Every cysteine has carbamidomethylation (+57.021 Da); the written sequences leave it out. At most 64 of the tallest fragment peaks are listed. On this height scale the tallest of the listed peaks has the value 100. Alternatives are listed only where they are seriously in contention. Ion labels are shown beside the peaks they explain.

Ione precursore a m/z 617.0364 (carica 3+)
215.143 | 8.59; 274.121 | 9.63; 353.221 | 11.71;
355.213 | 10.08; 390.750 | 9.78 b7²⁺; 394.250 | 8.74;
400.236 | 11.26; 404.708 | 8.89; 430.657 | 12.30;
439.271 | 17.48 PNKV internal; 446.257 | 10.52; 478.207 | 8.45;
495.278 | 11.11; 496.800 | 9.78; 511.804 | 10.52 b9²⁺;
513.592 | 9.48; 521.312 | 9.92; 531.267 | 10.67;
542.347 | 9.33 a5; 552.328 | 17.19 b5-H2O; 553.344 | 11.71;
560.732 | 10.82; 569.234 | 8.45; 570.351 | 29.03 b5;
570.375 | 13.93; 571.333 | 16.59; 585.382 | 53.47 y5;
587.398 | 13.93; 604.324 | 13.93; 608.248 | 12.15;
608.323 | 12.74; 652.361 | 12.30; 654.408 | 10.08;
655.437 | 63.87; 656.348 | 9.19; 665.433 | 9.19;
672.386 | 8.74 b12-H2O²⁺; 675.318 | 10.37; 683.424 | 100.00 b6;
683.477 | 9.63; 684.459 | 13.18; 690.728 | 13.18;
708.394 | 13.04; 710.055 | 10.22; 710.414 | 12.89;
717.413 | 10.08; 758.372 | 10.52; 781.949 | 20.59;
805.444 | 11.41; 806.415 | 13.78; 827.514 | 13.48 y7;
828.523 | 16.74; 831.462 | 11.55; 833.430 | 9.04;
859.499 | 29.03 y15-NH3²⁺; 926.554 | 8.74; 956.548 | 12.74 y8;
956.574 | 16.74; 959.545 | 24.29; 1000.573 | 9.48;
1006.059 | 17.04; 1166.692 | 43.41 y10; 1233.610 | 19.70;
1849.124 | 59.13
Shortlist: {"NRVISIPLEELPNKVK": "90%"}
Mods: none; Formula: C83H145N23O24; Theoretical neutral mass: 1848.0833 Da; Precursor error: +2.2 ppm; Share of listed intensity explained: 33%; Bond coverage: 6 of 15; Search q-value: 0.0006; Observed mass: 1848.087 Da; Residues whose order the peaks leave open: N1-S5, E10-L11, P12-K16

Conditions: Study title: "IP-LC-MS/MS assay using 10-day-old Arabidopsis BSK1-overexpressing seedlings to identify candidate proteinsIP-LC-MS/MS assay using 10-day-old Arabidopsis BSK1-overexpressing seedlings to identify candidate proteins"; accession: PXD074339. The sample material stems from Arabidopsis thaliana. Experimental condition: material: seedlings; time: 10 days; extract: anti-GFP immunoprecipitation. Protein cleavage by trypsin. Mass spectrometer: timsTOF Pro. Fragmentation method: CID.